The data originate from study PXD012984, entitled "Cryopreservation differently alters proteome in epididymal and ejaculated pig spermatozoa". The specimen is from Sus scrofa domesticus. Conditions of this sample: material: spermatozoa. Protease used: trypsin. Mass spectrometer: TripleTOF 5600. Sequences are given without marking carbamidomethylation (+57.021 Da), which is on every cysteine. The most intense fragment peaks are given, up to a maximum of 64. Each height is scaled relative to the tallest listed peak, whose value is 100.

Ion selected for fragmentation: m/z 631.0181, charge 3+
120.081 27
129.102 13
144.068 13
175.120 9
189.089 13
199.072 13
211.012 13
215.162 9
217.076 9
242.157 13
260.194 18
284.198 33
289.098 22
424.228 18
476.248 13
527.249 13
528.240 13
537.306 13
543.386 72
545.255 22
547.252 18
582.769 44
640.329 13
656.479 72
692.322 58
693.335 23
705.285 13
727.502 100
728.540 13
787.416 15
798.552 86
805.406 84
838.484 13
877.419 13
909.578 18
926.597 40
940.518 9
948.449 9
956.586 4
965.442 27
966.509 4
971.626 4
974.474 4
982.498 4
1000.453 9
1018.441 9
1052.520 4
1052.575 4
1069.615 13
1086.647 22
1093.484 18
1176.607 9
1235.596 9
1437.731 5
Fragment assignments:
260.194 → y2 +LK
543.386 → y5 +GLI
656.479 → y6 +L
727.502 → y7 +A
798.552 → y8 +A
926.597 → y9 +Q
1086.647 → y10 +C
545.255 → b5
692.322 → b6 +F
805.406 → b7 +L
965.442 → b8 +C
1093.484 → b9 +Q
547.252 → b9²⁺
582.769 → b10²⁺ +A
1235.596 → b11 +A
129.102 → y1-H2O
909.578 → y9-NH3
1069.615 → y10-NH3
199.072 → b2-H2O
527.249 → b5-H2O
528.240 → b5-NH3
189.089 → a2
284.198 → int. LGL
289.098 → int. CQ
476.248 → int. AKEF
120.081 → imm(F)
Interpretation: DTAKEFLCQAALGLILK (99%)
Modifications: only the fixed ones; Chemical formula: C85H143N21O25S; Theoretical neutral mass: 1890.0285 Da; Cleavages seen: 9 of 16; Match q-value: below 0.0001; Observed mass: 1890.032 Da